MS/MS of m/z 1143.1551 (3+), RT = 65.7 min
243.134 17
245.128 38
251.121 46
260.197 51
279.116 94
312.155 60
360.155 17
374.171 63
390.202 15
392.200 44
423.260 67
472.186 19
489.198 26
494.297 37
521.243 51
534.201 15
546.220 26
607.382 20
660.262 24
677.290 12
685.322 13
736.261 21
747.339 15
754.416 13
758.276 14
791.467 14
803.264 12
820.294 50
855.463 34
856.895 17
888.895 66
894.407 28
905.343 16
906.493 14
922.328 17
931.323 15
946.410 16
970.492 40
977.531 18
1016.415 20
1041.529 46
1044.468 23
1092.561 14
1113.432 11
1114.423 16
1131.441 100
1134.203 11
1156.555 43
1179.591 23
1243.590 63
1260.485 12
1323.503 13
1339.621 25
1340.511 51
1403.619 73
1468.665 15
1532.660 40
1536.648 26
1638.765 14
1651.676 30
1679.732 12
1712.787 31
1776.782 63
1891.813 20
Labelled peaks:
243.134 internal IE
245.128 internal PF
251.121 a2
260.197 y2
279.116 b2
312.155 internal PVD
360.155 internal DPF
374.171 internal PEF
390.202 internal FIE
392.200 b3
423.260 y3
472.186 internal C(+57.02)PVD
489.198 internal DPFE
494.297 y4
521.243 b4
534.201 internal PFEC(+57.02)
546.220 internal PEFGD
607.382 y5
660.262 internal PEFGDN
685.322 internal PVDPFE
736.261 internal PFEC(+57.02)SD
747.339 b6
754.416 y6
791.467 y7-CH4SO
855.463 y7
856.895 y15-CH4SO^2
888.895 y15^2
894.407 b7
906.493 y8-CH4SO
946.410 y16^2
970.492 y8
977.531 y9-CH4SO
1041.529 y9
1044.468 y18^2
1092.561 y10-CH4SO
1156.555 y10
1179.591 y11-CH4SO
1243.590 y11
1323.503 b11-NH3
1339.621 y12-CH4SO
1403.619 y12
1468.665 y13-CH4SO
1532.660 y13
1536.648 b13
1651.676 b14
1679.732 y14
1712.787 y15-CH4SO
1776.782 y15
1891.813 y16
Shortlist:
* MFIEPEFGDNC(+57.02)PVDPFEC(+57.02)SDADTM(+15.99)LAYLK | 99%
Mods: carbamidomethylation on C11, carbamidomethylation on C18 and oxidation on M24
Molecular formula: C150H219N33O51S4
Precursor mass error: -0.2 ppm
Intensity explained: 81%
Backbone bonds with an ion: 21 of 28
Protein match: Peroxiredoxin sll1621 (sll1621, P73728)
Residues: 145-173
Taxon: Synechocystis sp.
Observed mass: 3426.443 Da
Residues the ladder does not order: M1-F2, P5-E6, G8-C11, P12-V13, L28-K29

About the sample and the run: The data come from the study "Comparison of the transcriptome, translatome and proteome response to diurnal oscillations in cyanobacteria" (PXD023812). Organism: Synechocystis sp. PCC 6803 substr. GT-I. Recorded for this sample: strain: PCC 6803 substrain GT-I; material: cells; medium: BG-11; setting: turbidostat photobioreactor, artificial day-night light regime, 7% CO2. Proteins were digested with trypsin. Precursors were fragmented using HCD; instrument: Q Exactive HF.